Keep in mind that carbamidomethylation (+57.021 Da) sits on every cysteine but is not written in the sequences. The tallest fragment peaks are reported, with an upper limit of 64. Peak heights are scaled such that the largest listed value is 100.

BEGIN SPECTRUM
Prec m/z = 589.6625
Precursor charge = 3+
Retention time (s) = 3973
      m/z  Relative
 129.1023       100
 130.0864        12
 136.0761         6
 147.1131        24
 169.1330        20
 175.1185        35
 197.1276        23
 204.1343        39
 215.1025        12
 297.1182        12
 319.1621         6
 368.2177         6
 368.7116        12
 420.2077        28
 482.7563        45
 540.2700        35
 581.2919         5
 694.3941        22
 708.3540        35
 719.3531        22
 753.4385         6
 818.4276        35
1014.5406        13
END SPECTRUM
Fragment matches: y1-H2O at 129.1023 | y2 at 204.1343 | y8 at 818.4276 | y4 at 420.2077 | y1 at 147.1131 | y7 at 719.3531 | y10 at 1014.5406 | y1-NH3 at 130.0864 | b7-NH3^2 at 368.7116 | b7-H2O^2 at 368.2177 | y3 at 319.1621 | b7 at 753.4385
Proposed peptide: GRVKPNTPVVAIDTDGK
Confidence: fairly confident
Theoretical neutral mass: 1765.9686 Da | Bond coverage: 7 of 16 | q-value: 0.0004 | Precursor neutral mass: 1765.966 Da | Order not fixed by the main ion series: G1-T7, P8-V9, A11-D13

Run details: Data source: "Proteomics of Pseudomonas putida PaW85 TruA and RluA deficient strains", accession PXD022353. The origin of the sample is Pseudomonas putida KT2440. Conditions of this sample: strain: PaW85 (KT2440 isogenic); material: whole cells; genotype: wild type; medium: M9 glucose + casamino acids; time: mid-log phase. Cleaved with trypsin. Instrument of acquisition: LTQ Orbitrap XL.